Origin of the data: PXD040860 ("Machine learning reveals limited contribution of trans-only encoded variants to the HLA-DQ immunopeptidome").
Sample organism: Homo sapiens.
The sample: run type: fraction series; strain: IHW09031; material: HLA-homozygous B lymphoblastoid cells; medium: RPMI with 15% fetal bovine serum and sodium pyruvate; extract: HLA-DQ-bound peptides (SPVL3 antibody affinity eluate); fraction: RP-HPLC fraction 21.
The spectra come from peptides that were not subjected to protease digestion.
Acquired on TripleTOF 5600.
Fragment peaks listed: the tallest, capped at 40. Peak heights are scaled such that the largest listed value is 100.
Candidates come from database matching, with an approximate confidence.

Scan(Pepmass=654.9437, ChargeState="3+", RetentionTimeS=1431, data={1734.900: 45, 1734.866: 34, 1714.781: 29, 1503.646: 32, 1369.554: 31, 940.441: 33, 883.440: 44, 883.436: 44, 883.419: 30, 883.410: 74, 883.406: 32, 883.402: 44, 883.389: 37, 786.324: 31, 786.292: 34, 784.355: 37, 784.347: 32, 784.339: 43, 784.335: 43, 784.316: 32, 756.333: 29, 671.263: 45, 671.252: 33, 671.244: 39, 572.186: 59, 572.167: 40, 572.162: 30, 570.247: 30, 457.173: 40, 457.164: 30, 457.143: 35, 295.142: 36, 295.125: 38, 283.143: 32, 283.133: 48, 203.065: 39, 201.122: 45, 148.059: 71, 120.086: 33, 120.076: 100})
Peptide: LPDDEDVVGPGQESDDFE
Conf.: very likely
Modified residues: none; Elemental formula: C82H119N19O37; Theoretical neutral mass: 1961.8014 Da; Precursor error: +4.0 ppm; Backbone bonds with an ion: 6 of 17; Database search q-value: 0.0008; Source protein: Syndecan-4 (SDC4, P31431); Location: 42-59; Order taken from the database: L1-E5, D6-V7, P10-D16
Fragment matches: 148.06: y1 | 784.34: b7 | 295.13: y2 | 940.44: b9 | 883.41: b8 | 570.25: b5 | 756.33: a7